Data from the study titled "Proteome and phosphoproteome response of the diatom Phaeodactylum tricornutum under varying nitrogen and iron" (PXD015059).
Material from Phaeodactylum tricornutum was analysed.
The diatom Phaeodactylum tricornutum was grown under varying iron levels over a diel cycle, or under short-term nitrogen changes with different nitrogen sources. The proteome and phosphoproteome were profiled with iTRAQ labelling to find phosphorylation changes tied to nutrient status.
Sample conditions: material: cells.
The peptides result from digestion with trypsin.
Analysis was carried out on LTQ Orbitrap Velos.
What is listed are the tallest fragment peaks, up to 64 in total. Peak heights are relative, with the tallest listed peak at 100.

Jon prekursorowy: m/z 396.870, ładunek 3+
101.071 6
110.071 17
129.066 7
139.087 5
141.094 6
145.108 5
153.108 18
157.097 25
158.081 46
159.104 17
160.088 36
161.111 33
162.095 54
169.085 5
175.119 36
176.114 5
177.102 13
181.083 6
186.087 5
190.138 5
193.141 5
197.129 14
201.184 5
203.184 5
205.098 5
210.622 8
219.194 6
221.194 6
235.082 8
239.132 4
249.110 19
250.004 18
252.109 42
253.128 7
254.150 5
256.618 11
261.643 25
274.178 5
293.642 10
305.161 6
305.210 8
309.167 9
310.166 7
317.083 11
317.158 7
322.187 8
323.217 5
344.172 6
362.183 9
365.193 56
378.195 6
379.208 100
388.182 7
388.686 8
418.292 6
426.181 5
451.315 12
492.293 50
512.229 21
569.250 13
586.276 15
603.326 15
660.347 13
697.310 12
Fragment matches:
m/z 175.119: y1
m/z 322.187: y2
m/z 379.208: y3
m/z 492.293: y4
m/z 252.109: b2
m/z 365.193: b3
m/z 512.229: b4
m/z 256.618: b4(2+)
m/z 569.250: b5
m/z 697.310: b6
m/z 305.161: y2-NH3
m/z 362.183: y3-NH3
m/z 603.326: y5-NH3
m/z 660.347: y6-NH3
m/z 235.082: b2-NH3
m/z 177.102: internal GF-CO
m/z 186.087: internal GQ
m/z 205.098: internal GF
m/z 101.071: immonium Q
m/z 110.071: immonium H
Proposed sequence: NHIM(ox)GQIGFR (almost certain)
PTMs: oxidation on M4 | Molecular formula: C51H81N17O14S | Theoretical neutral mass: 1187.5870 Da | Share of listed intensity explained: 46% | Backbone bonds with an ion: 8 of 9 | From protein: Transmembrane protein (PTTT1_LOCUS33271, A0A8J9SB09) | Location: 135-144 | Organism: Phaeodactylum tricornutum | Observed mass: 1187.588 Da